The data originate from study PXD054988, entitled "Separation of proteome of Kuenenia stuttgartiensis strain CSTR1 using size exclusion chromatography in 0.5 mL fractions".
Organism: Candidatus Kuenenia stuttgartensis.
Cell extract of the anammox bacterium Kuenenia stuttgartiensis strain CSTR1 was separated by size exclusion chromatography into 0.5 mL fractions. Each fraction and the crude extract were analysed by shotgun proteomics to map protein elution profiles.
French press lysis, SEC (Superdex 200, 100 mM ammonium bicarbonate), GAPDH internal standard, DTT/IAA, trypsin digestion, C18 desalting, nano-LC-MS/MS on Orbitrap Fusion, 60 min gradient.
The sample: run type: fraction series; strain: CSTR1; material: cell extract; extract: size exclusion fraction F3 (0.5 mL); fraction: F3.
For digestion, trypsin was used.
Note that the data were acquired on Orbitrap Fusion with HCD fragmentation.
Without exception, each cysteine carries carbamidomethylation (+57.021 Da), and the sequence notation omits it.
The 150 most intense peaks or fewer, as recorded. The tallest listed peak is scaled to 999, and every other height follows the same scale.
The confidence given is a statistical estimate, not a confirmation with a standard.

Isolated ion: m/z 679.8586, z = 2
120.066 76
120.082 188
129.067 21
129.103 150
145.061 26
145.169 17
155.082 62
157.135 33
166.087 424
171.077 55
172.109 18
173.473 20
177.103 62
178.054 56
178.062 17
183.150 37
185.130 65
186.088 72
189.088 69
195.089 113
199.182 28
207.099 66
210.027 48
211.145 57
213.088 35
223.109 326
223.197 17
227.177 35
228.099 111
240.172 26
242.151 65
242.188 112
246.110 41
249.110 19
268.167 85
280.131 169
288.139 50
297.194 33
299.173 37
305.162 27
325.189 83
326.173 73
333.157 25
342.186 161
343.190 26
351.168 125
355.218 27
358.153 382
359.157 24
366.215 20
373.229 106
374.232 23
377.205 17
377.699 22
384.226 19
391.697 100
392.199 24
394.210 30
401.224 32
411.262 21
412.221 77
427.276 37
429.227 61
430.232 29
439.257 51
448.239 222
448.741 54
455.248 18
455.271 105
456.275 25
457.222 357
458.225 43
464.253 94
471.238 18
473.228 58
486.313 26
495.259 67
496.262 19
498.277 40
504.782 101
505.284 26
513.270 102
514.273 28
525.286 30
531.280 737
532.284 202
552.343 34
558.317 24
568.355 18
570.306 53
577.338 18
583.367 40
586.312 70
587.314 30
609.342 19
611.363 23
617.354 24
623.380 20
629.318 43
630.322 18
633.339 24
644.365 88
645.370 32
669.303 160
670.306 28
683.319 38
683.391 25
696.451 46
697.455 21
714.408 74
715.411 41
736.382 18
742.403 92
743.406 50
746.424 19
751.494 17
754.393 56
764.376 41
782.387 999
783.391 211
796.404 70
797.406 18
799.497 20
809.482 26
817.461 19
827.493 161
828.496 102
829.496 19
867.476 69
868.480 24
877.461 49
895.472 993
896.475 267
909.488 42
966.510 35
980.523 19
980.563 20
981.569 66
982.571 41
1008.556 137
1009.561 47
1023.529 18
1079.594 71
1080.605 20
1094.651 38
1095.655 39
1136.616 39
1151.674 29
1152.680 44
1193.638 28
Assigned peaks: 166.087: y1 +F, 223.109: y2 +G, 280.131: y3 +G, 351.168: y4 +A, 464.253: y5 +L, 577.338: y6 +I, 195.089: b2 +GH, 358.153: b3 +Y, 457.222: b4 +V, 669.303: b6 +PD, 782.387: b7 +I, 391.697: b7(2+), 895.472: b8 +I, 448.239: b8(2+), 1008.556: b9 +L, 504.782: b9(2+), 1079.594: b10 +A, 1136.616: b11 +G, 1193.638: b12 +G, 333.157: y4-H2O, 764.376: b7-H2O, 877.461: b8-H2O, 429.227: a4, 754.393: a7, 867.476: a8, 980.563: a9, 129.067: int AG, 157.135: int LA-CO, 185.130: int LA, 186.088: int AGG, 199.182: int II-CO, 213.088: int PD, 227.177: int II, 242.151: int LAG, 299.173: int LAGG, 326.173: int PDI, 439.257: int PDII, 552.343: int PDIIL, 623.380: int PDIILA, 120.082: immonium F, 359.157: b3 iso1, 392.199: b7(2+) iso1, 430.232: a4 iso1, 448.741: b8(2+) iso1, 458.225: b4 iso1, 505.284: b9(2+) iso1, 670.306: b6 iso1, 783.391: b7 iso1, 868.480: a8 iso1, 896.475: b8 iso1, 1009.561: b9 iso1, 1080.605: b10 iso1
Candidate: GHYVPDIILAGGF (prob. 99%)
Modifications: none
Monoisotopic mass: 1357.7030 Da
Intensity explained: 56%
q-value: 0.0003
Source protein: Glutamate synthase (NADPH) large chain (KsCSTR_24380, Q1Q3W5)
Residues: 368-380
Protein's organism: Kuenenia stuttgartiensis
Neutral mass: 1357.703 Da
Residues whose order the peaks leave open: G1-H2, P5-D6